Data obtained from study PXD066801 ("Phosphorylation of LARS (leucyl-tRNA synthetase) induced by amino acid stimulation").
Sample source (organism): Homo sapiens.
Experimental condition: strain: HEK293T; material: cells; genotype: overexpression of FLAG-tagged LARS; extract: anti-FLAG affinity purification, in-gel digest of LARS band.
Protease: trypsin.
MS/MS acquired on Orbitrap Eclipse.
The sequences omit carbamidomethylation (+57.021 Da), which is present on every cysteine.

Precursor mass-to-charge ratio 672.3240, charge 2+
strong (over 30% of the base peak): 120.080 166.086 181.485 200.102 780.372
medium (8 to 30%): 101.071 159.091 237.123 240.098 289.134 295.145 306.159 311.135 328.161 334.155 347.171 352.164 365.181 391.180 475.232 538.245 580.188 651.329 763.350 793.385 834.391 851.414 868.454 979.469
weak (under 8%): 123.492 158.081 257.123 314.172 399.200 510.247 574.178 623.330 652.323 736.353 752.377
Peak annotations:
mz,ion
166.086,y1
237.123,y2
365.181,y3
334.155,b2
391.180,b3
538.245,b4
651.329,b5
780.372,b6
851.414,b7
979.469,b8
347.171,y3-H2O
475.232,y4-H2O
306.159,a2
510.247,a4
623.330,a5
752.377,a6
200.102,internal-AQ
257.123,internal-QQ
314.172,internal-LEA
328.161,internal-AQQ
352.164,internal-FGF
399.200,internal-AQQA
101.071,imm. Q
120.080,imm. F
159.091,imm. W
Candidate sequences:
  WFGFLEAQQAF | 99%
Monoisotopic mass: 1342.6346 Da | Matched intensity: 65% | Bonds covered: 9 of 10 | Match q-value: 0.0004 | Protein's organism: Homo sapiens | Observed mass: 1342.633 Da | Cleavage: one end was not made by the enzyme